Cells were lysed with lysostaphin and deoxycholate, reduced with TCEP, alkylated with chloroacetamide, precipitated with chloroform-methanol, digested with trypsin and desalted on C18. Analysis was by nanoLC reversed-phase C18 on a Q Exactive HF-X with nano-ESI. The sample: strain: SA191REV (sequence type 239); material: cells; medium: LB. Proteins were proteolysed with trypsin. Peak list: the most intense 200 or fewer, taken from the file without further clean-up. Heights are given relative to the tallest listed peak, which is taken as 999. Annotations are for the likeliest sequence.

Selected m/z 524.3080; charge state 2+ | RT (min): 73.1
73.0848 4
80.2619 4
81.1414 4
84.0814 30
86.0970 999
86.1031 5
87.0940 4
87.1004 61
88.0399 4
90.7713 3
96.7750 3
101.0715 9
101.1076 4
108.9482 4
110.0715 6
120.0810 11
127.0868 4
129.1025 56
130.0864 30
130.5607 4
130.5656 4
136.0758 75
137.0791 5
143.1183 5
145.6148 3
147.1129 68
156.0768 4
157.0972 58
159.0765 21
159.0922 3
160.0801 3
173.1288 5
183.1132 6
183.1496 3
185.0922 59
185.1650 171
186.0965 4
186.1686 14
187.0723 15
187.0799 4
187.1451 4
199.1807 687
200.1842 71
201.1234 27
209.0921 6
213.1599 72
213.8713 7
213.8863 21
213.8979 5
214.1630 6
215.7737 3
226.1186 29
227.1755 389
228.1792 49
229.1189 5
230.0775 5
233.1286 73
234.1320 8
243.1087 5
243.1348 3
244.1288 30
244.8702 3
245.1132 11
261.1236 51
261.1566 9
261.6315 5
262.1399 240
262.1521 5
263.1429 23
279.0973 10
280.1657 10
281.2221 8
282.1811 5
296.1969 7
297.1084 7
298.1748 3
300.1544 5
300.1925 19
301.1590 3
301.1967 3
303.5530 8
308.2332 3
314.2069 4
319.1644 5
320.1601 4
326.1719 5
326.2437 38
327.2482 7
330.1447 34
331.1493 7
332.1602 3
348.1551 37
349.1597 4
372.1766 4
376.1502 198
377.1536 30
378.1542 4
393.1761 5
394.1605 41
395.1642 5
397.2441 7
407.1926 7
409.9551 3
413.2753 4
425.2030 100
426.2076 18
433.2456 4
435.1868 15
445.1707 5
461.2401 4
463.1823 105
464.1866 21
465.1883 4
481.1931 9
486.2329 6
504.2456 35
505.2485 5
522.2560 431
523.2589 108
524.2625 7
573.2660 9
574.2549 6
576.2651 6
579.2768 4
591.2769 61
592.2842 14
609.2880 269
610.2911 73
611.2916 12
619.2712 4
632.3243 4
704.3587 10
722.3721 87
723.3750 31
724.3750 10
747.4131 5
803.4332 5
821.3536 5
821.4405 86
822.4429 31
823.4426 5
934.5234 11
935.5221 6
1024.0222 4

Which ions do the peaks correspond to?
immonium L/I 86.0970, a2 199.1807, y4 522.2560, b2 227.1755, y5 609.2880, y2 262.1399, int(PYD) 376.1502, int(LV-CO) 185.1650, y4 M+1 523.2589, int(SPYD) 463.1823, y3 425.2030, y6 722.3721, y7 821.4405, immonium Y 136.0758, y5 M+1 610.2911, int(PY-CO) 233.1286, int(LV) 213.1599, a2 M+1 200.1842, y1 147.1129, immonium L/I M+1 87.1004, y5-H2O 591.2769, int(SP) 185.0922, int(SP-CO) 157.0972, y1-H2O 129.1025, int(PY) 261.1236, b2 M+1 228.1792, b3 326.2437, int(SPY) 348.1551, y4-H2O 504.2456, int(SPY-H2O) 330.1447, y6 M+1 723.3750, y7 M+1 822.4429, immonium K-NH3 84.0814, int(PYD) M+1 377.1536, y1-NH3 130.0864, y2-H2O 244.1288, int(IS) 201.1234, y2 M+1 263.1429, int(SPYD) M+1 464.1866, int(VIS) 300.1925, y3 M+1 426.2076, y5-H2O M+1 592.2842, int(LV-CO) M+1 186.1686, y5 M+2 611.2916, y2-NH3 245.1132, y8 934.5234, y6-H2O 704.3587, int(ISP-H2O) 280.1657, int(YD) 279.0973, y6 M+2 724.3750, int(PY-CO) M+1 234.1320, y4 M+2 524.2625, b3 M+1 327.2482, int(SPY-H2O) M+1 331.1493, y3-H2O 407.1926, int(VISP) 397.2441, int(IS-H2O) 183.1132, y8 M+1 935.5221, y7 M+2 823.4426, int(IS-CO) 173.1288, int(VIS-H2O) 282.1811, immonium Y M+1 137.0791, y7-H2O 803.4332, y4-H2O M+1 505.2485, y4²⁺ 261.6315, int(LVIS) 413.2753, immonium D 88.0399, int(PYD) M+2 378.1542, int(ISPY) 461.2401, int(SP) M+1 186.0965, int(SPYD) M+2 465.1883, immonium K 101.1076, int(SPY) M+1 349.1597, b3-H2O 308.2332, int(VIS) M+1 301.1967, int(ISP) 298.1748

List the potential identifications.
LLVISPYDK
Match probability: 99%

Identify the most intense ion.
m/z 86.0970 is assigned as immonium L/I, that is, the immonium ion of leucine or isoleucine.

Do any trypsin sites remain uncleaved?
No missed cleavages.